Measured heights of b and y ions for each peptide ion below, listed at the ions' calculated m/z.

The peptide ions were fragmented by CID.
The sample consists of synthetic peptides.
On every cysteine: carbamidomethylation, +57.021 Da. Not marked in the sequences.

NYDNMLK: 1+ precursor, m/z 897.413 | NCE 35
278.11	2	b2
391.24	14	y3
393.14	13	b3
505.28	83	y4
507.18	23	b4
620.31	39	y5
638.22	100	b5
751.31	65	b6
783.37	19	y6

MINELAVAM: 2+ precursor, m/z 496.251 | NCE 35
150.06	25	y1
221.10	50	y2
245.13	7	b2
320.16	32	y3
359.17	4	b3
391.20	43	y4
488.22	100	b4
601.30	39	b5
633.33	4	y6
672.34	61	b6
747.37	7	y7
771.41	86	b7
842.44	57	b8
860.45	11	y8

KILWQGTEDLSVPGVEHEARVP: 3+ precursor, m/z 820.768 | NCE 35
242.19	1	b2
354.69	3	y6^2
355.27	5	b3
371.24	3	y3
414.24	1	b7^2
419.21	2	y7^2
442.28	13	y4
468.75	3	y8^2
478.76	2	b8^2
497.26	4	y9^2
536.28	6	b9^2
541.35	11	b4
545.79	84	y10^2
571.32	11	y5
592.82	3	b10^2
595.32	9	y11^2
636.34	5	b11^2
638.84	6	y12^2
669.41	10	b5
685.87	11	b12^2
695.38	20	y13^2
708.38	19	y6
726.43	7	b6
734.40	8	b13^2
752.89	13	y14^2
762.91	15	b14^2
812.44	12	b15^2
827.48	2	b7
837.42	19	y7
867.94	2	y16^2
876.96	9	b16^2
896.45	22	y17^2
936.49	8	y8
945.49	12	b17^2
956.52	6	b8
960.48	11	y18^2
993.51	14	y9
1010.01	7	b18^2
1045.53	9	b19^2
1053.52	20	y19^2
1071.55	18	b9
1090.56	100	y10
1110.06	23	y20^2
1123.58	9	b20^2
1166.60	12	y21^2
1173.12	13	b21^2
1184.63	4	b10
1189.63	3	y11
1271.66	11	b11
1276.66	4	y12
1370.73	34	b12
1389.75	2	y13
1467.78	1	b13

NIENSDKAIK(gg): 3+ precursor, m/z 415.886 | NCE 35
187.62	1	y2^2
228.13	29	b2
261.16	45	y1
344.70	1	y5^2
357.18	3	b3
374.24	9	y2
388.22	3	y6^2
401.19	8	b7^2
436.71	6	b8^2
445.28	12	y3
471.22	1	b4
493.25	4	b9^2
509.76	100	y8^2
558.25	2	b5
566.30	53	y9^2
573.37	1	y4
775.43	2	y6
801.37	1	b7
872.41	4	b8

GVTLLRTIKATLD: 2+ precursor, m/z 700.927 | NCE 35
247.13	8	y2
258.14	6	b3
348.18	2	y3
371.23	4	b4
419.21	7	y4
484.31	4	b5
491.82	5	b9^2
515.82	3	y9^2
527.34	42	b10^2
547.31	26	y5
572.36	5	y10^2
577.87	30	b11^2
622.88	21	y11^2
634.41	30	b12^2
640.41	19	b6
660.39	4	y6
672.42	5	y12^2
741.46	11	b7
761.44	5	y7
854.55	100	b8
917.54	8	y8
982.64	58	b9
1030.63	8	y9
1053.68	23	b10
1143.71	3	y10
1154.73	2	b11
1244.76	2	y11

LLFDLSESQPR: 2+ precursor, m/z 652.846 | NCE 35
227.18	16	b2
272.17	66	y2
374.24	6	b3
400.23	31	y3
408.71	3	y7^2
487.26	56	y4
489.27	25	b4
539.76	54	y9^2
596.30	10	y10^2
602.35	49	b5
616.30	41	y5
689.39	15	b6
703.34	100	y6
816.42	26	y7
818.43	23	b7
905.46	16	b8
931.45	32	y8
1033.52	58	b9
1078.52	62	y9
1130.57	4	b10

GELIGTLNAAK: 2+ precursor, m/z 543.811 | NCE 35
187.07	11	b2
218.15	3	y2
289.19	2	y3
300.16	35	b3
394.24	2	y8^2
403.23	13	y4
413.24	48	b4
450.78	39	y9^2
470.26	13	b5
515.30	27	y10^2
516.31	22	y5
571.31	4	b6
617.36	16	y6
674.38	100	y7
684.39	9	b7
787.47	45	y8
798.44	2	b8
869.47	5	b9
900.55	11	y9
940.51	9	b10

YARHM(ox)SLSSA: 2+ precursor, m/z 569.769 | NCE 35
177.09	3	y2
235.11	3	b2
264.12	9	y3
374.67	3	y7^2
377.20	4	y4
381.67	6	b6^2
391.21	12	b3
438.21	60	b7^2
452.72	6	y8^2
464.24	6	y5
481.73	100	b8^2
488.24	6	y9^2
525.25	63	b9^2
528.27	24	b4
611.27	21	y6
675.30	7	b5
748.33	6	y7
762.34	7	b6
875.42	24	b7
904.43	4	y8
962.45	3	b8

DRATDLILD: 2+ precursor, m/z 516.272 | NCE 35
247.13	16	y2
360.21	2	y3
393.21	10	b7^2
449.75	100	b8^2
672.33	5	b6
785.42	56	b7
898.50	4	b8

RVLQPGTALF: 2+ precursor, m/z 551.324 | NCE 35
166.09	10	y1
279.17	8	y2
350.21	3	y3
369.26	7	b3
376.72	1	b7^2
412.24	17	b8^2
451.26	3	y4
468.78	100	b9^2
497.32	35	b4
508.28	2	y5
605.33	29	y6
651.39	2	b6
733.39	3	y7
752.44	6	b7
823.48	17	b8
936.56	15	b9

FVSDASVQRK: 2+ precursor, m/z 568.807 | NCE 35
247.14	23	b2
303.21	8	y2
309.19	1	y5^2
334.18	5	b3
344.71	19	y6^2
402.22	7	y7^2
431.27	20	y3
445.74	96	y8^2
449.20	14	b4
495.27	14	y9^2
495.75	10	b9^2
520.24	5	b5
530.34	14	y4
607.27	2	b6
617.37	36	y5
688.41	58	y6
803.44	17	y7
890.47	100	y8
989.54	2	y9
990.50	7	b9

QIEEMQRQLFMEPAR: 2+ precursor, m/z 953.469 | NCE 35
343.21	57	y3
603.29	29	y5
703.86	57	y11^2
750.36	29	y6
768.38	100	y12^2
863.44	29	y7
889.44	57	y14^2
991.50	29	y8
1563.73	71	b12

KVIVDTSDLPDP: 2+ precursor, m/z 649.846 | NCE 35
228.17	2	b2
231.10	3	y2
328.15	39	y3
328.70	6	b6^2
341.25	8	b3
429.73	2	b8^2
440.32	12	b4
441.23	10	y4
486.27	4	b9^2
534.80	11	b10^2
555.35	12	b5
556.26	7	y5
592.31	44	b11^2
643.29	1	y6
656.40	4	b6
743.43	6	b7
744.34	9	y7
858.46	13	b8
859.37	17	y8
958.44	10	y9
971.54	100	b9
1068.59	3	b10
1071.52	3	y10
1170.59	4	y11
1183.62	41	b11